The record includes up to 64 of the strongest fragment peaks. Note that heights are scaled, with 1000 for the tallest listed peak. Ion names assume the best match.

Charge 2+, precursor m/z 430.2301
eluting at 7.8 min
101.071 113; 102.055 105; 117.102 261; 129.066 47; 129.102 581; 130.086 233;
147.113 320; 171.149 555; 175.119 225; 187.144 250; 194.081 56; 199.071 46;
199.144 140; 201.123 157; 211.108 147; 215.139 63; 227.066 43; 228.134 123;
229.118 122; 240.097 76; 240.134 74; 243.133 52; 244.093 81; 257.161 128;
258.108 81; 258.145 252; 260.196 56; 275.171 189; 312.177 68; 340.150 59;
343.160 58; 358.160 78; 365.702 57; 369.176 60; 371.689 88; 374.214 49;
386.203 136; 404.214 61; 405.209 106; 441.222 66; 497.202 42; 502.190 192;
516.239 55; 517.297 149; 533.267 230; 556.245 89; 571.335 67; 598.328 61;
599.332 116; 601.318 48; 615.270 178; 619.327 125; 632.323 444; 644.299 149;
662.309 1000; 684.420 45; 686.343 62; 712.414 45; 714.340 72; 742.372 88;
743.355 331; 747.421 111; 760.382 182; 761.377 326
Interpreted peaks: 147.11 y1+ +K, 275.17 y2+ +Q, 404.21 y3+ +E, 517.30 y4+ +L, 632.32 y5+ +D, 760.38 y6+ +Q, 228.13 b2+ +VQ, 343.16 b3+ +D, 129.10 y1-H2O+, 130.09 y1-NH3+, 257.16 y2-H2O+, 258.15 y2-NH3+, 386.20 y3-H2O+, 742.37 y6-H2O+, 743.36 y6-NH3+, 371.69 y6-H2O++, 211.11 b2-NH3+, 340.15 internal DLE-H2O, 358.16 internal DLE, 101.07 immonium Q, 102.06 immonium E
Rank 1: VQDLEQK - 99%
Mods: none; Elemental formula: C36H62N10O14; Precursor error: +1.1 ppm; Share of listed intensity explained: 40%; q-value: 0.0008; Protein match: Signal transducer and activator of transcription 3 (STAT3, P40763); Residues: 155-161; Species: Homo sapiens; Order not fixed by the main ion series: none

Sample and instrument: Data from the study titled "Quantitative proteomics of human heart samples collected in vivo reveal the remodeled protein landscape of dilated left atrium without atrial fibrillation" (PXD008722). The sample derives from Homo sapiens. Sample details: material: right atrium biopsy; clinical group: mitral valve regurgitation; fraction: 5. Proteolytic enzyme: trypsin. Acquisition: HCD on Q Exactive.